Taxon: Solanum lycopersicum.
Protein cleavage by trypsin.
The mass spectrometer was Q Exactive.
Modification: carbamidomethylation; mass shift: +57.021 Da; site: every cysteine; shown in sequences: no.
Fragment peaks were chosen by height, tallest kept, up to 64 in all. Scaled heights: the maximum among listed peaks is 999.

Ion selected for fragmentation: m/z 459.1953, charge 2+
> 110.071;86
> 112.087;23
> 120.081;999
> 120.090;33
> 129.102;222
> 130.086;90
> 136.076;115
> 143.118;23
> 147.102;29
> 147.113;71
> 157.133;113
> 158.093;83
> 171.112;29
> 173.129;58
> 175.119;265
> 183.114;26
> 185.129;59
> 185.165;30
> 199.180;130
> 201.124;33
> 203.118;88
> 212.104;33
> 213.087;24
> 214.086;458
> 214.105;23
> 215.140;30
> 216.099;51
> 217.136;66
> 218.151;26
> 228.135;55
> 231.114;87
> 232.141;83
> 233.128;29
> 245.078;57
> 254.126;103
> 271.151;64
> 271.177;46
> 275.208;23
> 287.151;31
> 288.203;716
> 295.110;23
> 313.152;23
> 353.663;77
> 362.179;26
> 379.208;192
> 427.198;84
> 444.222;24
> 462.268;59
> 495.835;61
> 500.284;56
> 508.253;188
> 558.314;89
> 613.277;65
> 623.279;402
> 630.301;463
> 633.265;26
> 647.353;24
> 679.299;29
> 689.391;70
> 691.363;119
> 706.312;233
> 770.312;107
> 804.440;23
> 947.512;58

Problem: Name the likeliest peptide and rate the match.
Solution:
- FM(ox)DEFRG: 0.99

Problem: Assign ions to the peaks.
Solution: {"112.087": "R-NH3 immonium", "120.081": "F immonium", "231.114": "b2-CH4SO", "232.141": "y2", "295.110": "b2", "362.179": "y3-NH3", "379.208": "y3", "427.198": "parent-CH4SO++", "508.253": "y4", "623.279": "y5", "706.312": "y6-CH4SO", "770.312": "y6"}